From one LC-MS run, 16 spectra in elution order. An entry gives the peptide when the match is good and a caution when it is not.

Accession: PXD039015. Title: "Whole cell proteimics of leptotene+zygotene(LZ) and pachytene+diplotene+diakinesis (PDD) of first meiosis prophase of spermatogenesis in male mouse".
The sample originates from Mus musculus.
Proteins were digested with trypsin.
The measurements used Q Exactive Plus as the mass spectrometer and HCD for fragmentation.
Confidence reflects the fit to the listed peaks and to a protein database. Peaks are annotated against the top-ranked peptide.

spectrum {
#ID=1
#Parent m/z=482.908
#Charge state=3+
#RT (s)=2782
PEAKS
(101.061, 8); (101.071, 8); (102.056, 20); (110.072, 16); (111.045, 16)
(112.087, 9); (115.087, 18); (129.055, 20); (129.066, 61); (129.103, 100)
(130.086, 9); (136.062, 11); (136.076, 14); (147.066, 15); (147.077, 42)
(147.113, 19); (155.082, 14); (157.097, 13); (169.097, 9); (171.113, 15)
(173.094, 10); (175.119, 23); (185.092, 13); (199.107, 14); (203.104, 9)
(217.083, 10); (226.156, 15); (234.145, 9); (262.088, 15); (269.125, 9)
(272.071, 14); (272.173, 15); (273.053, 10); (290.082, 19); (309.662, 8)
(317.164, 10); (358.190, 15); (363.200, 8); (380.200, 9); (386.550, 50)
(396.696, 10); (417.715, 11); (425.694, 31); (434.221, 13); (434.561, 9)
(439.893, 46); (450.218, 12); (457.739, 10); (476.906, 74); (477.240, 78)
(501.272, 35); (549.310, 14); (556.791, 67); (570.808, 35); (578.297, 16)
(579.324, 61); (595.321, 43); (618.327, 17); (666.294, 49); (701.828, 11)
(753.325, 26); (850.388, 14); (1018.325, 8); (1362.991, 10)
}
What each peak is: 129.103: y1-H2O; 666.294: y6; 595.321: b6; 425.694: y8++; 753.325: y7; 102.056: E immonium; 147.113: y1; 578.297: b6-NH3; 171.113: a2; 199.107: b2; 850.388: y8; 450.218: y4; 130.086: y1-NH3; 234.145: y2
Potential peptides:
1. TPKPGNPSSEESSK via the M+2 peak (prob. 0.99)

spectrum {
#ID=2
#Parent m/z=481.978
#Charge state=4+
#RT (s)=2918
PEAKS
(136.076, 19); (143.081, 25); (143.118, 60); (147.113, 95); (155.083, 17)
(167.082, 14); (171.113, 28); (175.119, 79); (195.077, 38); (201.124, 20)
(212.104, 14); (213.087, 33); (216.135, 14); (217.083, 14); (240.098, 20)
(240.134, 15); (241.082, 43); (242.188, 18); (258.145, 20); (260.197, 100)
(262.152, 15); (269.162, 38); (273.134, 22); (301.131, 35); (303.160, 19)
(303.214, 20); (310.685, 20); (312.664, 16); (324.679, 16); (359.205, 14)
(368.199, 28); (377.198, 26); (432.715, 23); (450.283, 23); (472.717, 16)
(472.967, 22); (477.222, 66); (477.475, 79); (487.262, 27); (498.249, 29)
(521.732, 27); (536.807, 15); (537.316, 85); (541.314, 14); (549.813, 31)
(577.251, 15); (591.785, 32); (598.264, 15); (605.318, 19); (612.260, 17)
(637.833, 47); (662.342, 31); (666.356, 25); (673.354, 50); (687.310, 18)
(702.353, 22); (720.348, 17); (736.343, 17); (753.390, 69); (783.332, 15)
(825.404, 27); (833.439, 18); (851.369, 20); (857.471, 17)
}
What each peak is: 537.316: y4; 175.119: y1; 477.475: p-H2O++++ isotope; 753.390: y6; 477.222: p-H2O++++; 241.082: b2-NH3; 269.162: y4++; 498.249: y9++; 377.198: y6++; 666.356: y5; 450.283: y3; 432.715: y7-NH3++; 303.214: y2; 240.098: b2-H2O; 324.679: y5-H2O++; 783.332: b6-NH3; 577.251: b10-H2O++
Potential peptides:
1. QEEERQEGGQSESFKR via the M+1 peak (prob. 0.90)

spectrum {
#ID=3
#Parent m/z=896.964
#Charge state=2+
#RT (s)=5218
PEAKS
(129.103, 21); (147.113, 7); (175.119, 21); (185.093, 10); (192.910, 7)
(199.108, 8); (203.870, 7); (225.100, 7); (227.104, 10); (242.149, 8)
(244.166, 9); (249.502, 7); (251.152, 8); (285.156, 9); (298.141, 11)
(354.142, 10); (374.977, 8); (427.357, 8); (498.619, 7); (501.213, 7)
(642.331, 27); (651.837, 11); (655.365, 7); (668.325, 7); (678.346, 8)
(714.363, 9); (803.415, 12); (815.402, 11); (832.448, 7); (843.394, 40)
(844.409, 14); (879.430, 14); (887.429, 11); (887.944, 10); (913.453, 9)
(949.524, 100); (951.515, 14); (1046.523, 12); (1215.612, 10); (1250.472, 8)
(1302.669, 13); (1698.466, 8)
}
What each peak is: 949.524: y8; 843.394: b8; 642.331: y5; 175.119: y1; 1302.669: y11; 815.402: a8; 651.837: y11++; 887.944: p-NH3++; 227.104: int EP; 354.142: int SHE; 1215.612: y10; 714.363: b7; 199.108: int EP-CO; 242.149: b3; 225.100: int SH; 501.213: int FSHE
Potential peptides:
1. AGLTFSHEPPLPQNQR via the M+1 peak (prob. 0.90)

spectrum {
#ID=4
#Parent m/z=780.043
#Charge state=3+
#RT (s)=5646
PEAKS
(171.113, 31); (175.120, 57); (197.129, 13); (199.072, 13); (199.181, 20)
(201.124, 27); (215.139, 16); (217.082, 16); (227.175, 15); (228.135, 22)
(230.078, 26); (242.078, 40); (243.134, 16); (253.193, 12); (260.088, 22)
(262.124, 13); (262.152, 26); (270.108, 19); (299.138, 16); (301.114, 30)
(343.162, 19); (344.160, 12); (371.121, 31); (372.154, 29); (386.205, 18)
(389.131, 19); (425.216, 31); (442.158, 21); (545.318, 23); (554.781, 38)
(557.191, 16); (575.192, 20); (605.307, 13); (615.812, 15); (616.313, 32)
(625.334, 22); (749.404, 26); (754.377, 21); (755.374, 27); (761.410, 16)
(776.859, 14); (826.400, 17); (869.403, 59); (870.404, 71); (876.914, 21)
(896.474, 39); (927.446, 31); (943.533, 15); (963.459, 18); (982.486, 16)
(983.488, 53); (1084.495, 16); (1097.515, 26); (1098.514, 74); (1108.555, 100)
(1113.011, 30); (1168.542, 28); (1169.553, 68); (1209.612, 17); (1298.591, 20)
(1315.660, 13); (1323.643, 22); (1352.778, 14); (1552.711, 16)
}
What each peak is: 1108.555: y10; 1169.553: p++; 175.120: y1; 896.474: y8; 554.781: y10++; 927.446: y17++; 171.113: b2; 301.114: int GGDA; 1113.011: y22++; 230.078: int GGD; 749.404: y7; 545.318: y5; 1323.643: y12; 228.135: b3; 876.914: y16++; 343.162: b4; 826.400: y15++; 1209.612: y11; 1084.495: y21++; 1552.711: y14; 776.859: y14++; 605.307: y11++
Potential peptides:
1. IGGDAATTVNN[+0.9840]NTPDFGFGGQKR (prob. 0.50)
2. IGGDAATTVN[+0.9840]NNTPDFGFGGQKR (prob. 0.40)
3. IGGDAATTVNNN[+0.9840]TPDFGFGGQKR (prob. 0.10)
Positional isomers that this scan does not fully resolve.

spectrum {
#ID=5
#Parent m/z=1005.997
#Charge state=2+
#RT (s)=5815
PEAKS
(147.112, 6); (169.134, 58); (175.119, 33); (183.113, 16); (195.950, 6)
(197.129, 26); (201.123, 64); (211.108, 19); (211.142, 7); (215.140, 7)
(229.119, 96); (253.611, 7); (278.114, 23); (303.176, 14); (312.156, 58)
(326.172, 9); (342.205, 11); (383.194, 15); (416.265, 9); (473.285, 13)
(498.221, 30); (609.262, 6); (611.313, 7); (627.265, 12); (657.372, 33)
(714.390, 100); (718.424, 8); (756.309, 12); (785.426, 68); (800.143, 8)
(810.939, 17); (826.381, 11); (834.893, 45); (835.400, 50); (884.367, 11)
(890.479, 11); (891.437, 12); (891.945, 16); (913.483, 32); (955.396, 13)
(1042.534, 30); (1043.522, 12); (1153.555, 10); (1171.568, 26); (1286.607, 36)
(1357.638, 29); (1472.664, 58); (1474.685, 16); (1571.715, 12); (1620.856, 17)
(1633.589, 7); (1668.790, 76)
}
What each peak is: 714.390: y7; 229.119: b2; 1668.790: y16; 785.426: y8; 201.123: a2; 169.134: int PV-CO; 1472.664: y14; 312.156: int PVD; 835.400: y16++ isotope; 834.893: y16++; 1286.607: y12; 657.372: y6; 175.119: y1; 913.483: y9; 498.221: int PVDAD; 1042.534: y10; 1357.638: y13; 1171.568: y11; 197.129: int PV; 211.108: b2-H2O; 891.945: y17++ isotope; 383.194: int PVDA; 303.176: y2; 473.285: y4; 627.265: int PVDADE; 1571.715: y15; 891.437: y17++; 342.205: b3; 826.381: y16-NH3++; 1153.555: y11-H2O; 416.265: y3; 211.142: int LP
Potential peptides:
1. EVLPVDADEEQAGPSGLQR via the M+1 peak (prob. 0.99)

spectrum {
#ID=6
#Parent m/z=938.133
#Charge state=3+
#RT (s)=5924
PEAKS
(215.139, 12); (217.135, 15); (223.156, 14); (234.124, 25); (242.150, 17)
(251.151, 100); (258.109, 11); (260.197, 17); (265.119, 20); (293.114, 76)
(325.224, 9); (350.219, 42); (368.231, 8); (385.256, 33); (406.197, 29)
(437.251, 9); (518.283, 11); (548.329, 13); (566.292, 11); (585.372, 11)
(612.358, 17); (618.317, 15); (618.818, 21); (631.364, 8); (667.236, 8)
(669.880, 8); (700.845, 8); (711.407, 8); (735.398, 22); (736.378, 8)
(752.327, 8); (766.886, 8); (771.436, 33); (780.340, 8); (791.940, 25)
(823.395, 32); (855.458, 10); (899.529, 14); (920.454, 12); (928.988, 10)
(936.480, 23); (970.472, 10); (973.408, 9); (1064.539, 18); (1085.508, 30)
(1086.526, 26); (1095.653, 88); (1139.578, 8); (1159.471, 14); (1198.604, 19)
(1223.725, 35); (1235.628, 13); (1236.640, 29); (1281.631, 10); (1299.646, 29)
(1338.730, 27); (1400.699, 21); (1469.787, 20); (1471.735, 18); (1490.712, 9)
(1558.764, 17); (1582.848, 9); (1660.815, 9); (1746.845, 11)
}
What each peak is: 251.151: b2; 350.219: b3; 823.395: b7; 1085.508: y9; 1299.646: y11; 936.480: b8; 1400.699: y12; 1198.604: y10; 1471.735: y13; 1064.539: b9; 1558.764: y14; 260.197: y2; 223.156: a2; 566.292: b5; 518.283: y4; 1746.845: y16; 1281.631: y11-H2O; 855.458: y7; 437.251: b4; 631.364: y5; 700.845: y12++
Potential peptides:
1. IHVSEQELQSTSATTIDDSHLEELK via the M+2 peak (prob. 0.99)

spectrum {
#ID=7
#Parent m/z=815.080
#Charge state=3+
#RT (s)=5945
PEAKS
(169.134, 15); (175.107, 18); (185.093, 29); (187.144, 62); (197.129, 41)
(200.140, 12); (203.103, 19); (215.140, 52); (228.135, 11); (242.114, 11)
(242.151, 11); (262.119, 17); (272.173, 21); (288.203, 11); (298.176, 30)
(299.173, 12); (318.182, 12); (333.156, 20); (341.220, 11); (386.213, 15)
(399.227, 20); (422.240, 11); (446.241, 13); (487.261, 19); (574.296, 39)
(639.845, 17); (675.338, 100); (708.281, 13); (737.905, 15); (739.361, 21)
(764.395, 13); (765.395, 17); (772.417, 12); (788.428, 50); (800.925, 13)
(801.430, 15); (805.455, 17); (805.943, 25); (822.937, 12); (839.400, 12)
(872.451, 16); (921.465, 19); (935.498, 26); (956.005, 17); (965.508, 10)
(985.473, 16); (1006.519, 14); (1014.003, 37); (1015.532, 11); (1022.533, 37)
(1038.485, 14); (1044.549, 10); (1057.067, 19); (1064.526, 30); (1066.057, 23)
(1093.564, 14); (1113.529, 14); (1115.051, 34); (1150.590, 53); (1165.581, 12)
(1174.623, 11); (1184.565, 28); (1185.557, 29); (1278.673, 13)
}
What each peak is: 675.338: y6; 187.144: a2; 1150.590: y11; 215.140: b2; 788.428: y7; 197.129: b2-H2O; 574.296: y5; 1022.533: y9; 1014.003: y19++; 1115.051: y21++; 298.176: b3-H2O; 1064.526: y20++; 185.093: int TT-H2O; 935.498: y8; 1066.057: y21-H3PO4++; 272.173: y2; 399.227: b4-H2O; 487.261: y4; 921.465: y17++; 203.103: int TT; 175.107: int TT-CO; 639.845: y12++; 737.905: y14++; 386.213: y3; 1093.564: y10; 1278.673: y12; 822.937: y16-H3PO4++; 200.140: int QV-CO; 1165.581: y22++; 772.417: y15-H3PO4++; 1015.532: y20-H3PO4++; 228.135: int QV
Potential peptides:
1. LTTTGQVTS[+79.9663]PVKGASFITSTNPR (prob. 0.99)

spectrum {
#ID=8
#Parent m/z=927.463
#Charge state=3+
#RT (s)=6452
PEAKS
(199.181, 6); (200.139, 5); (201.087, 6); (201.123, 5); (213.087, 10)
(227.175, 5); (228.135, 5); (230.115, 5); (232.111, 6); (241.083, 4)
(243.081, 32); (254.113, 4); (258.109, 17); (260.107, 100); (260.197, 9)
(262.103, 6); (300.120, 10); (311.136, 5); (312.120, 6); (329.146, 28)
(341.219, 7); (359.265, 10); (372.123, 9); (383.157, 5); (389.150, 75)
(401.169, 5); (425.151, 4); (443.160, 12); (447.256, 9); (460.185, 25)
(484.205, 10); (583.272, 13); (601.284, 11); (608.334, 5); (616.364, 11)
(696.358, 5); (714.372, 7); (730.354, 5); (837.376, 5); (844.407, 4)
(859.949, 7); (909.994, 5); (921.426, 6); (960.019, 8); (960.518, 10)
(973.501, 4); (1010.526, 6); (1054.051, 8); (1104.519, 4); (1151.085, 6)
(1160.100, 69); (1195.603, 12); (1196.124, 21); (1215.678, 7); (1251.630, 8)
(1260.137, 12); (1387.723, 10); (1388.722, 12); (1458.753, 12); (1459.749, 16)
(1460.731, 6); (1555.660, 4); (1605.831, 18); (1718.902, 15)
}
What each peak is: 260.107: b2; 389.150: b3; 1160.100: y21++; 243.081: b2-NH3; 329.146: int QEA; 460.185: b4; 1605.831: y14; 258.109: int QE; 1459.749: y13 isotope; 1718.902: y15; 1260.137: y23++; 1458.753: y13; 1195.603: y22++; 443.160: b4-NH3; 1388.722: y12 isotope; 616.364: y5; 601.284: int PDSTTV; 213.087: int PD; 359.265: y3; 960.518: y17++ isotope; 300.120: int PDS; 1387.723: y12; 260.197: y2; 372.123: b3-NH3; 1054.051: y19++; 1251.630: y23-NH3++; 960.019: y17++; 1215.678: y10; 714.372: y6-NH3; 859.949: y15++; 201.087: int EA; 232.111: a2; 1151.085: y21-H2O++; 1010.526: y18++; 608.334: y10++; 228.135: int NL; 201.123: int TV; 200.139: int NL-CO; 311.136: int QEA-H2O; 401.169: int PDST; 230.115: int QE-CO
Potential peptides:
1. MQEAPDSTTVIFAGDTNLRDQEVIK via the M+2 peak (prob. 0.99)

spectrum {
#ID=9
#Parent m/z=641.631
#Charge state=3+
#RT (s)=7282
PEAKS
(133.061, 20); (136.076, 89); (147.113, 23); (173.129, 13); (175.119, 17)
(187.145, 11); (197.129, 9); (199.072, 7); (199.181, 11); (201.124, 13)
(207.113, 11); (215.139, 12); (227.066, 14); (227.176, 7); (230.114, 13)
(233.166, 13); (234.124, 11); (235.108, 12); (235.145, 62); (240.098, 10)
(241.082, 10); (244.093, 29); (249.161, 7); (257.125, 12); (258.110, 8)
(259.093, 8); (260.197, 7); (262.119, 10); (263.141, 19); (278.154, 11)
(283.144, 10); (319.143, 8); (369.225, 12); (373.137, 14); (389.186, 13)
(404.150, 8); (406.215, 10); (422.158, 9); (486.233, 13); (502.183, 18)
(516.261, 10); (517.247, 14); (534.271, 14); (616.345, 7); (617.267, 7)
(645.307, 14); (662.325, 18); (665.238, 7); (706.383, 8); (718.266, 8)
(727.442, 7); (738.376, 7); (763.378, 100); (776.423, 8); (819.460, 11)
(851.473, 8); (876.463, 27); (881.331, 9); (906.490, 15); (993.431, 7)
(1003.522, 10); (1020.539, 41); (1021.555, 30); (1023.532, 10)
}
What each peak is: 763.378: y6; 136.076: Y immonium; 244.093: b2; 876.463: y7; 147.113: y1; 662.325: y5; 502.183: b4; 534.271: y4; 517.247: y4-NH3; 227.066: b2-NH3; 373.137: b3; 645.307: y5-NH3; 389.186: y3-NH3; 230.114: int TQ; 486.233: int TQQQ; 235.108: int FS; 215.139: int IT; 257.125: int QQ; 187.145: int IT-CO; 207.113: int FS-CO; 278.154: y2; 240.098: int QE-H2O; 516.261: y4-H2O; 406.215: y3; 1023.532: y8; 241.082: int EE-H2O; 422.158: int EEY; 881.331: b7-H2O; 197.129: int IT-H2O; 258.110: int QE; 259.093: int EE; 665.238: b5
Potential peptides:
1. DQEEYFSFITQQQMK via the M+1 peak (prob. 0.99)

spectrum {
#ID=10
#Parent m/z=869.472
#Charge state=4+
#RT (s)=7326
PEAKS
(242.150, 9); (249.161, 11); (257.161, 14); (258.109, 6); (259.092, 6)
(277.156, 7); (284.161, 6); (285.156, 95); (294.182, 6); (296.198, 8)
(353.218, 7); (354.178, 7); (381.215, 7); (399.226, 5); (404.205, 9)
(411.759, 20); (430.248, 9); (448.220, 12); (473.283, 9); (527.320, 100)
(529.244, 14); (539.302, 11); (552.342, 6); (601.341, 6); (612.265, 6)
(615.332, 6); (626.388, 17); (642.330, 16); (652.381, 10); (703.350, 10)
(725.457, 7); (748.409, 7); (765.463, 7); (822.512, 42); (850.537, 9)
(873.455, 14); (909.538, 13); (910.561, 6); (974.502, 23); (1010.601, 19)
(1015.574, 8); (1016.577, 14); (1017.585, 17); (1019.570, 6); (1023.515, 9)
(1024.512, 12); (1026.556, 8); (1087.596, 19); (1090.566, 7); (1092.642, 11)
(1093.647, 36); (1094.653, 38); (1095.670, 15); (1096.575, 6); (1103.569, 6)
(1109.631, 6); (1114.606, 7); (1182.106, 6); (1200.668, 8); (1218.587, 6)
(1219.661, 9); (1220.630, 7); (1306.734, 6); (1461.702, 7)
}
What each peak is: 527.320: y5; 285.156: b3; 822.512: y8; 1094.653: y11-NH3 2nd isotope; 1093.647: y11-NH3 isotope; 411.759: y8++; 626.388: y6; 257.161: a3; 909.538: y9; 448.220: b4; 249.161: int IY-CO; 1092.642: y11-NH3; 296.198: int PVV; 277.156: int IY; 381.215: int VPPS; 725.457: y7; 748.409: y14++; 354.178: int PQQ; 258.109: int QE; 294.182: int VPP; 259.092: int EE; 284.161: int SPV; 612.265: int PQQEE
Potential peptides:
1. NGIYPLTAFGLPRPQQPQQEEVTSPVVPPSVK via the M+1 peak (prob. 0.85)

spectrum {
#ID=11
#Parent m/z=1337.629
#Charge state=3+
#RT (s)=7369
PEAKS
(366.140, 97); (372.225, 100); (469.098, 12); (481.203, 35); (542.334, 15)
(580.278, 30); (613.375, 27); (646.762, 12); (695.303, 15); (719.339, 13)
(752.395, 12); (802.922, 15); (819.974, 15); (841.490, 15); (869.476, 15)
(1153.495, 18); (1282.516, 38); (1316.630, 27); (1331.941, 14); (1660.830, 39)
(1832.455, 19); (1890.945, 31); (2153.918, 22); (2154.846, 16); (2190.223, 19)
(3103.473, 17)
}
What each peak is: 372.225: y3; 1660.830: y15; 1282.516: b12; 1316.630: y24++; 613.375: y6; 1153.495: b11; 841.490: y8; 695.303: b6; 542.334: y5; 1331.941: p-NH3+++
Potential peptides:
1. [+43.0058]-ATEHVNGNGTEEPM[+15.9949]DTTSAVIHSENFQTLLDAGLPQK (prob. 0.30)

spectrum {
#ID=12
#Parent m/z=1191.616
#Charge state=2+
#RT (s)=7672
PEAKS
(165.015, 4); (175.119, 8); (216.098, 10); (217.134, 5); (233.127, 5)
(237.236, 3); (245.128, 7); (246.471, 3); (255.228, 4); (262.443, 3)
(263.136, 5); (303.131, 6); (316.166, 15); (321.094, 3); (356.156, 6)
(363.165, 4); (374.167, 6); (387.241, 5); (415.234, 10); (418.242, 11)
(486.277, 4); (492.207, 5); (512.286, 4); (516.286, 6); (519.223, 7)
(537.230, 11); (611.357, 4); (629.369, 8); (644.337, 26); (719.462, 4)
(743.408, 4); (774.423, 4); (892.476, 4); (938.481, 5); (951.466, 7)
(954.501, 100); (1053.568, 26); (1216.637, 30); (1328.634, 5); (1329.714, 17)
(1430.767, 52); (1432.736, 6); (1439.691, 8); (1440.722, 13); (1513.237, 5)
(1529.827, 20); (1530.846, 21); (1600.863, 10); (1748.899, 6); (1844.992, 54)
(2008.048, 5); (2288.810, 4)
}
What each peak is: 954.501: y9; 1844.992: y17; 1430.767: y13; 1216.637: y11; 644.337: y6; 1053.568: y10; 1529.827: y14; 1329.714: y12; 316.166: int PFA; 537.230: b5; 418.242: y4; 216.098: int SQ; 1600.863: y15; 415.234: int PFAV; 175.119: y1; 629.369: int PFAVTL; 951.466: b9; 245.128: int PF; 519.223: b5-H2O; 303.131: int SSQ; 356.156: b4-H2O; 374.167: b4; 2008.048: y18; 217.134: int PF-CO; 743.408: y7
Potential peptides:
1. ASSQYPFAVTLYVPNVPEGSVR via the M+1 peak (prob. 0.99)

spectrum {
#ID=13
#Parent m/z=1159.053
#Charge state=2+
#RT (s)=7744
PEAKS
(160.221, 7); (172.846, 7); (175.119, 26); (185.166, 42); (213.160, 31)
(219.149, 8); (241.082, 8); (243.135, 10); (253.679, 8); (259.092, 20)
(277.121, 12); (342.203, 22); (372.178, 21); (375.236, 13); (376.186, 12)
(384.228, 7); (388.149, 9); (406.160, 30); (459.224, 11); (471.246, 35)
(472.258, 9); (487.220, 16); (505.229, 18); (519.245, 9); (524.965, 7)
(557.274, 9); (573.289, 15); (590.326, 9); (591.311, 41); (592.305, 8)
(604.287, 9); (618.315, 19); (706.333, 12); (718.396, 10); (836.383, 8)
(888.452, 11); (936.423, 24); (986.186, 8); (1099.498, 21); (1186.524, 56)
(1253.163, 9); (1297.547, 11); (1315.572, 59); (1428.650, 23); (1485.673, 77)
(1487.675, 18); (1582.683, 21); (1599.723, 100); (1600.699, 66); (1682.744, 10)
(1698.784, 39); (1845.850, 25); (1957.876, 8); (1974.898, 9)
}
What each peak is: 1599.723: y14; 1485.673: y13; 1315.572: y11; 1186.524: y10; 185.166: a2; 591.311: y5; 1698.784: y15; 471.246: b4; 213.160: b2; 406.160: int EEF; 175.119: y1; 1845.850: y16; 936.423: y8; 1428.650: y12; 342.203: b3; 372.178: int IEE; 1099.498: y9; 1582.683: y14-NH3; 259.092: int EE; 618.315: b5; 505.229: int EEFV; 375.236: y3; 277.121: int EF; 376.186: int EFV; 706.333: y6; 888.452: b8; 1297.547: y11-H2O; 243.135: int IE; 519.245: int IEEF; 1974.898: y17; 388.149: int EEF-H2O; 1957.876: y17-NH3; 241.082: int EE-H2O; 384.228: int VNGL
Potential peptides:
1. VIEEFVNGLESYTEDSESLR via the M+1 peak (prob. 0.99)

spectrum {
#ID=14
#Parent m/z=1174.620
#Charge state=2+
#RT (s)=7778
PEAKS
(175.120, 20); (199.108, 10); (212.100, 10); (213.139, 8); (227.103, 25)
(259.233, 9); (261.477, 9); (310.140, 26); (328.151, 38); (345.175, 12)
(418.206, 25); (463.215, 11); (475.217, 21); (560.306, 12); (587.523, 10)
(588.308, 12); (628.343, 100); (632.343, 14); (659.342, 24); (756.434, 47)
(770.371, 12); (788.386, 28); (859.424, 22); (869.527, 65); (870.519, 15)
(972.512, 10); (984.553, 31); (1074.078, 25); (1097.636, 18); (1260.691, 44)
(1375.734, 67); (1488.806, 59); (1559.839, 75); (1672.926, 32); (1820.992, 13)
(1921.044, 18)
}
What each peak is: 628.343: y5; 1559.839: y13; 1375.734: y11; 869.527: y7; 1488.806: y12; 756.434: y6; 1260.691: y10; 328.151: int PET; 1672.926: y14; 984.553: y8; 788.386: b7; 310.140: int PET-H2O; 227.103: int EP; 418.206: y3; 1074.078: y18++; 659.342: int PETFLA; 859.424: b8; 475.217: int PETF; 175.120: y1; 1921.044: y16; 1097.636: y9; 588.308: int PETFL; 770.371: b7-H2O; 199.108: int EP-CO; 972.512: b9
Potential peptides:
1. AEPETFLALDYLDIKPINER via the M+1 peak (prob. 0.99)

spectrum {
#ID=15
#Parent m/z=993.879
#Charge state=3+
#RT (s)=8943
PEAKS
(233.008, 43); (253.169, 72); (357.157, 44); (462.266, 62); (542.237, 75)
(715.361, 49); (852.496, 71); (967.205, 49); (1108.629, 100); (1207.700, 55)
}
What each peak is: 1108.629: y10; 462.266: y4; 1207.700: y11; 715.361: b14++
Potential peptides:
1. SEVTGTKDQADLLALGTAVGSILLYSTVR via the M+1 peak (prob. 0.60)

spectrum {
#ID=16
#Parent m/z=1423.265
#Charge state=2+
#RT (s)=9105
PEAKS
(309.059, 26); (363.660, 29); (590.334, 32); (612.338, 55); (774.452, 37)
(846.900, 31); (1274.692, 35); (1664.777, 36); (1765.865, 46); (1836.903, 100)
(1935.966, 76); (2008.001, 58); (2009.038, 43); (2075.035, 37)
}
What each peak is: 1836.903: y18; 1935.966: y19; 612.338: b6; 1765.865: y17; 774.452: y8; 1274.692: y13; 590.334: y6
Potential peptides:
1. IAAQDLLLAVATDFQNESAVALATAATR via the M+1 peak (prob. 0.90)